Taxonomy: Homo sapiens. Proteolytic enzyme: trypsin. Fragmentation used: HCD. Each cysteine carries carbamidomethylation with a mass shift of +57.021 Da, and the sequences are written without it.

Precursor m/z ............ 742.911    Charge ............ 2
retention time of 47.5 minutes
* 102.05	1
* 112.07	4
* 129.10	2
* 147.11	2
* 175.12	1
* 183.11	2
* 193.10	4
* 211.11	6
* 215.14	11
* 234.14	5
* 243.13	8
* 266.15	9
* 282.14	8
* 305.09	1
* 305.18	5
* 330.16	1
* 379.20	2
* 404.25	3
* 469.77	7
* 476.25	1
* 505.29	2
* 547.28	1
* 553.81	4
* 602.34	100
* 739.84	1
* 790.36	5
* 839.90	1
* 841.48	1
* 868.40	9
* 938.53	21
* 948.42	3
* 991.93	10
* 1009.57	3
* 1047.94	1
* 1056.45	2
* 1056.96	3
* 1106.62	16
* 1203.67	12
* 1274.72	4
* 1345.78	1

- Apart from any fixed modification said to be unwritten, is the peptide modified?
  Yes. Modification list: acetylation on the N-terminus.

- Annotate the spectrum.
  y1 +R = 175.12, y8 = 841.48, y9 +P = 938.53, y9^2 = 469.77, y10 +A = 1009.57, y10^2 = 505.29, y11 +P = 1106.62, y11^2 = 553.81, y12 +P = 1203.67, y12^2 = 602.34, y13 +A = 1274.72, b2 +[Acetyl]-PA = 211.11, b3 +A = 282.14, b4 +P = 379.20, b5 +P = 476.25, b6 +A = 547.28, b2-H2O = 193.10, a1 = 112.07, a2 = 183.11, internal LT = 215.14, internal APP = 266.15

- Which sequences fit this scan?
  [Acetyl]-PAAPPAPGPGQLTLR - 0.99

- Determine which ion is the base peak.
  m/z: 602.34 | Ion: y12^2 | Description: the last 12 residues (PPAPGPGQLTLR), charge 2+

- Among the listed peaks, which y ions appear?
  y1, y8, y9, y10, y11, y12 and y13.

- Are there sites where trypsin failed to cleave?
  It has none.

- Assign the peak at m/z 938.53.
  Identity of m/z 938.53: y9 - the last 9 residues (PGPGQLTLR), charge 1+.